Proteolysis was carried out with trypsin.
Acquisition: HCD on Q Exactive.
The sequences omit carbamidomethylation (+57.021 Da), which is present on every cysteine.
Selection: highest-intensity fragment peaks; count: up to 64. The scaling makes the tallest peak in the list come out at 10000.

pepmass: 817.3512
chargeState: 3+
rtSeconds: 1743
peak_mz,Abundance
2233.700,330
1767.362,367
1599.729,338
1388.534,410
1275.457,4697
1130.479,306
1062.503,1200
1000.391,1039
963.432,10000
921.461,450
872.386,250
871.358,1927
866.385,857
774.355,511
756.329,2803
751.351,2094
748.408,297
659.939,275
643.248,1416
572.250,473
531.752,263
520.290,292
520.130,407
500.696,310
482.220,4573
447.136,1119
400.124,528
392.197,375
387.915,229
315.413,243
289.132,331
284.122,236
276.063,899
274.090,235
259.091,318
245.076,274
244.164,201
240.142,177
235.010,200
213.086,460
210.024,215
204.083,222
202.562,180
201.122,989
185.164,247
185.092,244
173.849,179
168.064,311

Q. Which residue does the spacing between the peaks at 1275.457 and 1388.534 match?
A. The step is 113.077; leucine or isoleucine (L/I) has residue mass 113.084 and matches it.

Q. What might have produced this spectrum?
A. (pyro)-QQCKDIDECDIVPDACKGGMK
Assignment confidence: 99%

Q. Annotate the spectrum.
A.
185.092 int(PD-CO)
213.086 int(PD)
245.076 int(DE)
276.063 int(CD)
284.122 int(PDA)
289.132 int(CK)
392.197 y4
400.124 b3
482.220 y9²⁺
500.696 b8²⁺
520.130 int(DECD)
520.290 y5
531.752 y10²⁺
572.250 int(PDACK)
643.248 b5
751.351 y7
756.329 b6
866.385 y8
871.358 b7
963.432 y9
1000.391 b8
1062.503 y10
1275.457 b10
1388.534 b11

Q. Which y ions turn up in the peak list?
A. y4, y5, y7, y8, y9 and y10.

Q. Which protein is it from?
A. EGF-containing fibulin-like extracellular matrix protein 1 (EFEMP1, Q12805), residues 40 to 60.

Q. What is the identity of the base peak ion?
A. m/z 963.432 is assigned as y9, that is, the last 9 residues (PDACKGGMK), charge 1+.

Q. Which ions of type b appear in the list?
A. b3, b5, b6, b7, b8, b10 and b11.